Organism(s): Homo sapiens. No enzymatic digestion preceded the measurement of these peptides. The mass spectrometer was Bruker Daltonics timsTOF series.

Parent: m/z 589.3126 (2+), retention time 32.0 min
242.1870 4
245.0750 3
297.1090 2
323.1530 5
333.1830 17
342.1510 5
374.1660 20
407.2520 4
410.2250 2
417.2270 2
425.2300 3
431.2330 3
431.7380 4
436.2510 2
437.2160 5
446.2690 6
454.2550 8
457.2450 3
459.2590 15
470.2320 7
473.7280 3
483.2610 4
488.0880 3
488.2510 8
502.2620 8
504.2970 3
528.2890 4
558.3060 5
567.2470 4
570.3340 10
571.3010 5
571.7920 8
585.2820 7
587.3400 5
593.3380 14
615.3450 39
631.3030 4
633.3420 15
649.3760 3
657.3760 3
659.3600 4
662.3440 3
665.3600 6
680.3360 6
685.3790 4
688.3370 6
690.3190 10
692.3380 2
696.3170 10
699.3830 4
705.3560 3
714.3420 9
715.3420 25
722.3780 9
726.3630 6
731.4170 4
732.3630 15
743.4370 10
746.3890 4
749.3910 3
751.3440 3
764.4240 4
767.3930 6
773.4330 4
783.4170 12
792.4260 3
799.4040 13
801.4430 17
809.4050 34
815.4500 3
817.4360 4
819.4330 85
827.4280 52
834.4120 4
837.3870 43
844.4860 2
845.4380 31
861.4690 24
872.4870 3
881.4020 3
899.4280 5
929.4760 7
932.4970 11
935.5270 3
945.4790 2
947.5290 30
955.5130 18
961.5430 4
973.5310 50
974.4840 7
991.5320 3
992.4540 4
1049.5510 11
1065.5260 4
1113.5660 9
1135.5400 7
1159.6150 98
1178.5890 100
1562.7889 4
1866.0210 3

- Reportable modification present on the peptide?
  No, none to report.

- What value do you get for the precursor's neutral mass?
  A neutral mass of 1176.611 Da follows from (m/z − 1.00728) × 2.

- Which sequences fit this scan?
  ETKPEFLKW
Match confidence: 0.99

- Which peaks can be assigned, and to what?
  819.4330 (y6); 827.4280 (b7-H2O); 973.5310 (b8); 615.3450 (int(PEFLK)); 845.4380 (b7); 947.5290 (y7); 715.3420 (b6-NH3); 374.1660 (int(PEF)); 955.5130 (b8-H2O); 801.4430 (y6-H2O); 333.1830 (y2); 732.3630 (b6); 593.3380 (y4); 714.3420 (b6-H2O); 722.3780 (y5); 502.2620 (int(KPEF)); 585.2820 (b5); 446.2690 (y3); 817.4360 (a7); 705.3560 (y5-NH3); 410.2250 (y6++)

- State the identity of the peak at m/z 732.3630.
  The peak at m/z 732.3630 is the ion b6, which here means the first 6 residues (ETKPEF), charge 1+.

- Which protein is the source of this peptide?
  Rho GTPase-activating protein 35 (ARHGAP35, Q9NRY4), residues 371 to 379.

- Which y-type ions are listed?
  y2, y3, y4, y5, y6 and y7.

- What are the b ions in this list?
  b5, b6, b7 and b8.